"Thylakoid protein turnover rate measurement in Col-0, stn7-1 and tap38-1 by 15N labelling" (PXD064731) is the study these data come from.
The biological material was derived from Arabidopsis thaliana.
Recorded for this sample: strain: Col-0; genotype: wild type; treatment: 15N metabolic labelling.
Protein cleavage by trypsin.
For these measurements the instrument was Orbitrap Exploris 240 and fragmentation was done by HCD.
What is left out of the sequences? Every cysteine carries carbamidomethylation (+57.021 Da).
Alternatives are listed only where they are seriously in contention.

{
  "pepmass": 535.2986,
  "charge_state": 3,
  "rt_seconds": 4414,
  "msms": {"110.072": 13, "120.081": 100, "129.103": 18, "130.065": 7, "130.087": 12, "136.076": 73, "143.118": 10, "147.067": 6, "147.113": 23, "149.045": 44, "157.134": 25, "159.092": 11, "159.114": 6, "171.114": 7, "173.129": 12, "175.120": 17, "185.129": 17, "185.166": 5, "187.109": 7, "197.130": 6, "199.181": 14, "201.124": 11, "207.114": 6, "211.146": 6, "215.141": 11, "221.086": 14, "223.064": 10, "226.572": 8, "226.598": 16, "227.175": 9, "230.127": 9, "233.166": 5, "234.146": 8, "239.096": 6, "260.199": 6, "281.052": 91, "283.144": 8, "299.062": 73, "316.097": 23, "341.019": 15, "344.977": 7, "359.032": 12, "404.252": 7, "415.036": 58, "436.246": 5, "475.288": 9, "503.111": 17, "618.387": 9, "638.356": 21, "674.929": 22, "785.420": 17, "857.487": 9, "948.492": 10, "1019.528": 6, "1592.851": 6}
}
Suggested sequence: ALLTSVAYFYAGLSK - 50%; or ALLTSVAYFYAGISK - 50%
Peak annotations under the best match: 120.081 is immonium F, 136.076 is immonium Y, 157.134 is a2, 147.113 is y1, 638.356 is y6, 129.103 is y1-H2O, 785.420 is y7, 185.129 is b2, 130.087 is y1-NH3, 948.492 is y8, 475.288 is y5, 234.146 is y2, 404.252 is y4, 1019.528 is y9